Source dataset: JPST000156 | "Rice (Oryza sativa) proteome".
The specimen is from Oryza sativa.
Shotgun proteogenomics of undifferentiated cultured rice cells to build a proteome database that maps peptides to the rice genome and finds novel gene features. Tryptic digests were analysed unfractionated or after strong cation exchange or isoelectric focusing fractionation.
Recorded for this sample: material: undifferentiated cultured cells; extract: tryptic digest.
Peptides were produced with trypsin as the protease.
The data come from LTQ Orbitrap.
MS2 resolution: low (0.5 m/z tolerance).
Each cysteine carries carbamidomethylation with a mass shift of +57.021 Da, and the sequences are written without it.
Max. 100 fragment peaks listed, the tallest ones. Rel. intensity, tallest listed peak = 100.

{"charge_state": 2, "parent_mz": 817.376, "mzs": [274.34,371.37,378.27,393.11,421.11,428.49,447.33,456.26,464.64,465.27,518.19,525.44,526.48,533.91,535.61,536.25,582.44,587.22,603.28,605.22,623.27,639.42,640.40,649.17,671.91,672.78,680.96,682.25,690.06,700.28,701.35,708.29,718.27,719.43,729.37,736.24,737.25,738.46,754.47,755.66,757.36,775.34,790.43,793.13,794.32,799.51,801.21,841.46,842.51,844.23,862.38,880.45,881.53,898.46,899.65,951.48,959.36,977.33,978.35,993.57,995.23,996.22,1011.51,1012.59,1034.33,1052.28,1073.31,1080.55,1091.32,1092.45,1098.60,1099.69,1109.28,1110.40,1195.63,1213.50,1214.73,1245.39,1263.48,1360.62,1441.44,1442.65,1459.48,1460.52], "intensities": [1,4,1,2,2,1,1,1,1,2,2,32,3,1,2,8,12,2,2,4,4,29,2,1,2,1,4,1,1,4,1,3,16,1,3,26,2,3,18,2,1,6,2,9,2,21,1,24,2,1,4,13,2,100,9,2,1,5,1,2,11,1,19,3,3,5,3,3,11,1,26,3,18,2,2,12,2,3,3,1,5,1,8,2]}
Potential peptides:
* ASDFDSLGSDGGPGPVR [99%]
Mods: none | Formula: C68H104N20O27 | Theoretical neutral mass: 1632.7380 Da | Matched intensity: 86% | Backbone bonds with an ion: 13 of 16 | Residues the ladder does not order: A1-S2, P13-G14, P15-V16
Annotation:
y10	898.46
y5	525.44
y7	639.42
b7	736.24
y12	1098.60
y9	841.46
y11	1011.51
b12	1109.28
y8	754.47
b7-H2O	718.27
b9	880.45
y6	582.44
y13	1213.50
b10	995.23
b12-H2O	1091.32
b8	793.13
y10+i	899.65
b5	536.25
b16	1459.48
b8-H2O	775.34
b10-H2O	977.33
b11	1052.28
b9-H2O	862.38
y3	371.37
b6	623.27
b6-H2O	605.22
y14^2	680.96
b14	1263.48
a7	708.29
b11-H2O	1034.33
b14-H2O	1245.39
y12-H2O	1080.55
y5+i	526.48
y11+i	1012.59
y12+i	1099.69
y15^2	738.46
b7+i	737.25
b5-H2O	518.19
b12+i	1110.40
y11-H2O	993.57
y9+i	842.51
y13-H2O	1195.63
b8+i	794.32
y8+i	755.66
y7+i	640.40
b16+i	1460.52
b12-H2O+i	1092.45
b10+i	996.22
b10-H2O+i	978.35
b7-H2O+i	719.43